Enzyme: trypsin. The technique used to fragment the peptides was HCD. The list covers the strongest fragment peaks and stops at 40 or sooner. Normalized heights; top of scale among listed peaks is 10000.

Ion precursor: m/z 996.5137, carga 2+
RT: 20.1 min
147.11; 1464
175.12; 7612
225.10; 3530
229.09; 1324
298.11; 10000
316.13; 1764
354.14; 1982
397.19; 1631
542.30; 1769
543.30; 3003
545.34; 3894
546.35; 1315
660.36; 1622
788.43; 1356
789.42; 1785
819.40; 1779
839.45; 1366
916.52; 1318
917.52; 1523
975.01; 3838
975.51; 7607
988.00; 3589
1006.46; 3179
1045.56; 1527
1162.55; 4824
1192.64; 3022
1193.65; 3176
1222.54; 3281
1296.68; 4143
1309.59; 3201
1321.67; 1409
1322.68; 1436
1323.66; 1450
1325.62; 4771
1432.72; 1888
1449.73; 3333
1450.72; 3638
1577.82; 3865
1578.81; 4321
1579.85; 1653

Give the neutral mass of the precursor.
Applying (m/z − 1.00728) × 2 yields 1991.013 Da.

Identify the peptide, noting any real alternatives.
[Carbamyl]-ANSVKQEFEKQDELKR, probability 99%

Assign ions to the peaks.
y1: 175.12
b2: 229.09
b3-H2O: 298.11
b3: 316.13
y4: 545.34
y5: 660.36
y6: 788.43
y12++: 789.42
y7: 916.52
y7 M+1: 917.52
precursor-NH3++: 988.00
y8: 1045.56
y9: 1192.64
y9 M+1: 1193.65
y10: 1321.67
y10 M+1: 1322.68
y11: 1449.73
y11 M+1: 1450.72
y12: 1577.82
y12 M+1: 1578.81

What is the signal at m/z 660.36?
m/z 660.36 is identified as y5, representing the last 5 residues (DELKR), charge 1+.

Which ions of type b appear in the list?
b2 and b3.